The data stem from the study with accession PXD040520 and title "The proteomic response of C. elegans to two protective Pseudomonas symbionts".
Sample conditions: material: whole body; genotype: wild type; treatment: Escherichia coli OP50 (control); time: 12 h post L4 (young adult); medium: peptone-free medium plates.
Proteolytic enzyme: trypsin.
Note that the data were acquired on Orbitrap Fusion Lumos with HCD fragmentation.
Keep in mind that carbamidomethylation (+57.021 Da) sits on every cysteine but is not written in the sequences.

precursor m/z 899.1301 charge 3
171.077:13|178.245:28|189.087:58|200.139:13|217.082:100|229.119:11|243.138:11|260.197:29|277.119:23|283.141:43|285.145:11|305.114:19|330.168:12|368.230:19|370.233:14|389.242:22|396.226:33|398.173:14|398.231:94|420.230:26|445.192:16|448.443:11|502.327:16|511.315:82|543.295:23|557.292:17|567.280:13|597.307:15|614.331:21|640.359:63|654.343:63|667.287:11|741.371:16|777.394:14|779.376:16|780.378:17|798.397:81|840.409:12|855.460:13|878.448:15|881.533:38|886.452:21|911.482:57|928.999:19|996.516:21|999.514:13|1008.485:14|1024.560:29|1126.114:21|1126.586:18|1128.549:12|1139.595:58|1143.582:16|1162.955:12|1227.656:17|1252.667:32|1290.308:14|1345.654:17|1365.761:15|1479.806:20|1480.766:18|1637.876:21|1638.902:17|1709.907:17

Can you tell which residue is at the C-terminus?
Leucine or isoleucine, L/I.

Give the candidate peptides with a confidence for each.
SELDPANIFASANLIDIIGSPHCKL [very strong, 99%]

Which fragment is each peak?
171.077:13 [?]|178.245:28 [?]|189.087:58 [a2]|200.139:13 [?]|217.082:100 [b2]|229.119:11 [internal LD]|243.138:11 [?]|260.197:29 [y2]|277.119:23 [?]|283.141:43 [internal PAN]|285.145:11 [?]|305.114:19 [?]|330.168:12 [b3]|368.230:19 [?]|370.233:14 [?]|389.242:22 [?]|396.226:33 [internal PANI]|398.173:14 [?]|398.231:94 [?]|420.230:26 [y3]|445.192:16 [b4]|448.443:11 [?]|502.327:16 [?]|511.315:82 [?]|543.295:23 [internal PANIF]|557.292:17 [y4]|567.280:13 [?]|597.307:15 [?]|614.331:21 [internal PANIFA]|640.359:63 [?]|654.343:63 [y5]|667.287:11 [?]|741.371:16 [y6]|777.394:14 [?]|779.376:16 [?]|780.378:17 [y7-H2O]|798.397:81 [y7]|840.409:12 [b8]|855.460:13 [?]|878.448:15 [?]|881.533:38 [?]|886.452:21 [?]|911.482:57 [y8]|928.999:19 [?]|996.516:21 [?]|999.514:13 [?]|1008.485:14 [?]|1024.560:29 [y9]|1126.114:21 [y21++]|1126.586:18 [?]|1128.549:12 [?]|1139.595:58 [y10]|1143.582:16 [?]|1162.955:12 [?]|1227.656:17 [?]|1252.667:32 [y11]|1290.308:14 [?]|1345.654:17 [?]|1365.761:15 [y12]|1479.806:20 [y13]|1480.766:18 [?]|1637.876:21 [y15]|1638.902:17 [?]|1709.907:17 [?]

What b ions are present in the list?
b2, b3, b4 and b8.

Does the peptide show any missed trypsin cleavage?
Yes: after K24 (1 in all).

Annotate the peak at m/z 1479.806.
The identity of the m/z 1479.806 peak is y13: the last 13 residues (NLIDIIGSPHCKL), charge 1+.